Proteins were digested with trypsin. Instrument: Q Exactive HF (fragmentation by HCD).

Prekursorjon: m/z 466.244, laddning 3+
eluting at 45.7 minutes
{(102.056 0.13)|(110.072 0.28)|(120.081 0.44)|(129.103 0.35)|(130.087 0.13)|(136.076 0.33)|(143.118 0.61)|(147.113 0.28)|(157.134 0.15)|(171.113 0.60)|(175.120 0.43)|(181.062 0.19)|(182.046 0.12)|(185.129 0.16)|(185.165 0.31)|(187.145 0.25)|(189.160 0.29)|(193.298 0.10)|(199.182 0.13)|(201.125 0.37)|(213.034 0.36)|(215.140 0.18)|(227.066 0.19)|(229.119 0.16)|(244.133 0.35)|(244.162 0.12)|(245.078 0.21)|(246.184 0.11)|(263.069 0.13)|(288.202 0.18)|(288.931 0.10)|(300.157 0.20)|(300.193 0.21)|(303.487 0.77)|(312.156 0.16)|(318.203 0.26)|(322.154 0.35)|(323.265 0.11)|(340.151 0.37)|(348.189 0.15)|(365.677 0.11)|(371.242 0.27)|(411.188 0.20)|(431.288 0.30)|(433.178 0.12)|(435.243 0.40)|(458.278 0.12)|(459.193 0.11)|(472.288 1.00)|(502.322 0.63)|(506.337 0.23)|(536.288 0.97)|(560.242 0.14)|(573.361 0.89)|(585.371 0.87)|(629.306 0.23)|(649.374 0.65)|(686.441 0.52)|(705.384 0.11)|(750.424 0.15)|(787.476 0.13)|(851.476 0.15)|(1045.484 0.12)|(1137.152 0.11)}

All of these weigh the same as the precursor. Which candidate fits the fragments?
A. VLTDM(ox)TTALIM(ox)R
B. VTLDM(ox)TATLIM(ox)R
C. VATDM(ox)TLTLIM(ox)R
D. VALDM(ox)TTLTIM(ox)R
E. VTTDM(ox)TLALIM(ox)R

Which one? D, VALDM(ox)TTLTIM(ox)R. b and y ions that find a matching peak: 3 for A, 5 for B, 5 for C, 8 for D and 4 for E.

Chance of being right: 0.99
Matched peaks: 143.12 = a2; 171.11 = b2; 175.12 = y1; 300.16 = int ALD; 322.15 = y2; 371.24 = y3-CH4SO; 435.24 = y3; 472.29 = y4-CH4SO; 536.29 = y4; 585.37 = y5-CH4SO; 629.31 = b6-H2O; 649.37 = y5; 750.42 = y6; 787.48 = y7-CH4SO; 851.48 = y7